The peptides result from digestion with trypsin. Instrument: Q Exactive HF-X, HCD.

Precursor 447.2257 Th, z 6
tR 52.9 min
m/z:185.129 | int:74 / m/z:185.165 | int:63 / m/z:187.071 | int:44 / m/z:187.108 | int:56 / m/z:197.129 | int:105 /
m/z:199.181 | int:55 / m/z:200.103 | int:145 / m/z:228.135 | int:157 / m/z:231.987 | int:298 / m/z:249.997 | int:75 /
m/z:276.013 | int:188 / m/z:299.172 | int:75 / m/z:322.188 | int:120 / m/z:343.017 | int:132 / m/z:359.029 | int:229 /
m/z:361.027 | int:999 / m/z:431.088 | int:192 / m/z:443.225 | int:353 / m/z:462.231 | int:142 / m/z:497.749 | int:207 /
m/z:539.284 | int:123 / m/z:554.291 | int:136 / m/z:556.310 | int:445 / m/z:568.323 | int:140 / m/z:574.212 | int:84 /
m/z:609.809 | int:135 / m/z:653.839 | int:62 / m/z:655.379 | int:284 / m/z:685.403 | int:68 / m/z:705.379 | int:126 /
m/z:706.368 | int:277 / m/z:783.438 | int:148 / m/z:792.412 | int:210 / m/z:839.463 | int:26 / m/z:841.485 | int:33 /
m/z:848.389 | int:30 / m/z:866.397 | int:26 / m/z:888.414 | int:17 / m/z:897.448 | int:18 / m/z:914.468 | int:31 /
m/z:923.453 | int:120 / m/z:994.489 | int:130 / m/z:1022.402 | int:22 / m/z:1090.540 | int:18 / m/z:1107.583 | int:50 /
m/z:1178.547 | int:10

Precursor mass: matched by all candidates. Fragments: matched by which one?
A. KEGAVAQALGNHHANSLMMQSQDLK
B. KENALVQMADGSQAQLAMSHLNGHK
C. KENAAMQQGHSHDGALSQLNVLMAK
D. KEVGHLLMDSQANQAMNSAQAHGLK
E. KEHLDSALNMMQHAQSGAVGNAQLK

Which one? B, KENALVQMADGSQAQLAMSHLNGHK.

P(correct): 0.99
What each peak is: {"b5": 556.310, "b4": 443.225, "b6": 655.379, "y7": 792.412, "y9^2": 497.749, "int. VQ": 228.135, "b7": 783.438, "int. QA": 200.103, "y8^2": 462.231, "y5": 568.323, "y10^2": 554.291, "y11-NH3^2": 609.809, "y9": 994.489, "y6": 705.379, "b5-NH3": 539.284, "y8": 923.453, "int. NAL": 299.172, "int. AL": 185.129, "y12^2": 653.839, "y10": 1107.583, "int. AD": 187.071, "b8": 914.468, "y10-NH3": 1090.540, "b8-NH3": 897.448}